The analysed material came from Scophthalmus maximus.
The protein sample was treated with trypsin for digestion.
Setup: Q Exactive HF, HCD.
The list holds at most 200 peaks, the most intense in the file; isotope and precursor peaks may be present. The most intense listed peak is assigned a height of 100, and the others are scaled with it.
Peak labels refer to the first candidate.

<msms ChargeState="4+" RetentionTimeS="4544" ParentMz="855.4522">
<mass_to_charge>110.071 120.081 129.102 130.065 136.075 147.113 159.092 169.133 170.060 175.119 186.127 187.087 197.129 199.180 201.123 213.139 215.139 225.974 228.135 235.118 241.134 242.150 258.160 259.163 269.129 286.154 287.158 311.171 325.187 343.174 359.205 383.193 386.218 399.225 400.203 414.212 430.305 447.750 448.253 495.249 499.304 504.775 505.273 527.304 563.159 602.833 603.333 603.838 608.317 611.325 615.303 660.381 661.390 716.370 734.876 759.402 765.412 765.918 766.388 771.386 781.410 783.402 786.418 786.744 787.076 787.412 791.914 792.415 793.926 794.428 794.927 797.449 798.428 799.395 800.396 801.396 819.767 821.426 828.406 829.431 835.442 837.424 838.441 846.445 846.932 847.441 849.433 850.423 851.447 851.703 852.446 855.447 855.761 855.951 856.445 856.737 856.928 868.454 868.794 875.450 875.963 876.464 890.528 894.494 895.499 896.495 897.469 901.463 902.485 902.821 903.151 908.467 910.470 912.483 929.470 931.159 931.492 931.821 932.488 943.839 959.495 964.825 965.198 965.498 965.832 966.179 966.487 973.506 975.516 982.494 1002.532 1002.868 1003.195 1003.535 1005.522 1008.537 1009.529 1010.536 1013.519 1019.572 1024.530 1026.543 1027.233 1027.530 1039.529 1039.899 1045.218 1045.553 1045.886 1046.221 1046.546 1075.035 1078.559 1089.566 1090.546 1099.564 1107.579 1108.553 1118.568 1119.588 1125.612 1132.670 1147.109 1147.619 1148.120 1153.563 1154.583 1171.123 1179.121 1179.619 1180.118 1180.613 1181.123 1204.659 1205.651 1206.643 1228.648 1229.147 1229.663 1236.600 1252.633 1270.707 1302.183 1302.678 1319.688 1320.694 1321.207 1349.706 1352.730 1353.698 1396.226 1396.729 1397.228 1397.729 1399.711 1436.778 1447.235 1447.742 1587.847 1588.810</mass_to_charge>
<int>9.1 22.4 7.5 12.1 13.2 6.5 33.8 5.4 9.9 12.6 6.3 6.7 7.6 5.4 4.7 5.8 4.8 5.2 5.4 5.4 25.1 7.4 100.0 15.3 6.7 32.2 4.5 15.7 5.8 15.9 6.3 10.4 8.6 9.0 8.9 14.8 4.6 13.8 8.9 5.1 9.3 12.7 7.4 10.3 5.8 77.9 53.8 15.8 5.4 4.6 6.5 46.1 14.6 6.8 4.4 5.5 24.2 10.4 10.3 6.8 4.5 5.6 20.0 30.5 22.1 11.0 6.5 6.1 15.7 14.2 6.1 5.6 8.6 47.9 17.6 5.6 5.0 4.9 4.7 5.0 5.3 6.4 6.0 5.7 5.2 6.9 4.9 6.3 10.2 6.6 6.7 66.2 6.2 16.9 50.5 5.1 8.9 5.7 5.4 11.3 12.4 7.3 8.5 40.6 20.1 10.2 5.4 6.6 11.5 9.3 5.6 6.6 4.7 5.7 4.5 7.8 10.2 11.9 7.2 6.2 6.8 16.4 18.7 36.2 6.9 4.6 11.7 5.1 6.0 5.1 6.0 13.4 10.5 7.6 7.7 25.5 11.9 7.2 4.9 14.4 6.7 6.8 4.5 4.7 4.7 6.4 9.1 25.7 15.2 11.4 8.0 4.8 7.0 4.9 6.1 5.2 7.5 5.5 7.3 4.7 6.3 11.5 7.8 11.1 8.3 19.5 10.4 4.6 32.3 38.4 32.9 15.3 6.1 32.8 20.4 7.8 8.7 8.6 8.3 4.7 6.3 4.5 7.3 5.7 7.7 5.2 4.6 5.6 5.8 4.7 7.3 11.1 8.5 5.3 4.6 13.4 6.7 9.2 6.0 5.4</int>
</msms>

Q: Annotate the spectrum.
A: y1 +R 175.119, y5 660.381, y6 +H 797.449, y6^2 399.225, y7 +P 894.494, y7^2 447.750, y8 +N 1008.537, y8^2 504.775, y10 +PV 1204.659, y10^2 602.833, y11 +D 1319.688, y13^2 +PL 765.412, y14^2 +G 793.926, y15^2 +Y 875.450, y17^2 +M[+15.9949]I 1005.522, y18^3 +H 716.370, y20^2 +PL 1179.121, y20^3 786.418, y21^2 +V 1228.648, y22^2 +F 1302.183, y22^3 868.454, y23^2 +T 1352.730, y24^2 +S 1396.226, y24^3 931.159, y25^3 +T 964.825, y26^3 +L 1002.532, y28^3 +GA 1045.218, b2 +WV 286.154, b3 +G 343.174, b4 +A 414.212, b5 +L 527.304, b15^2 835.442, y20-64^2 1147.109, b8-18 798.428, a2 258.160, a4 386.218, a5 499.304, prec^4 855.447, internal VP-28 169.133, internal VP 197.129, internal LT 215.139, internal VGA 228.135, internal PH 235.118, internal GAL 242.150, internal PVN 311.171, internal GPLD 383.193, internal PLHM[+15.9949]IY 771.386, imm. H 110.071, imm. F 120.081, imm. Y 136.075, imm. W 159.092, a2 iso1 259.163, b2 iso1 287.158, y7^2 iso1 448.253, y8^2 iso1 505.273, y10^2 iso1 603.333, y10^2 iso2 603.838, y5 iso1 661.390, y13^2 iso1 765.918, y14^2 iso1 794.428, y14^2 iso2 794.927, y22^3 iso1 868.794, y7 iso1 895.499, y7 iso2 896.495, y24^3 iso1 931.492, y24^3 iso2 931.821, y26^3 iso1 1002.868, y26^3 iso2 1003.195, y26^3 iso3 1003.535, y28^3 iso1 1045.553, y28^3 iso2 1045.886, y28^3 iso3 1046.221, y20-64^2 iso1 1147.619, y20-64^2 iso2 1148.120, y20^2 iso1 1179.619, y20^2 iso2 1180.118, y20^2 iso3 1180.613, y21^2 iso1 1229.147, y22^2 iso1 1302.678, y11 iso1 1320.694, y24^2 iso1 1396.729, y24^2 iso2 1397.228, y24^2 iso3 1397.729

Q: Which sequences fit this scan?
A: WVGALTSTFVPLHM[+15.9949]IYGPLDPVNPHPQFIR (0.99)

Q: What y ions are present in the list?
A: y1, y5, y6, y7, y8, y10, y11, y13, y14, y15, y17, y18, y20, y21, y22, y23, y24, y25, y26 and y28.

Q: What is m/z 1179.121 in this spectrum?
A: That peak, m/z 1179.121, is y20^2: the last 20 residues (PLHMIYGPLDPVNPHPQFIR), charge 2+.

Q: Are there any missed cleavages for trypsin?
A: Zero.

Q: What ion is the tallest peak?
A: Assignment for m/z 258.160: a2, i.e. the first 2 residues (WV), charge 1+, minus CO.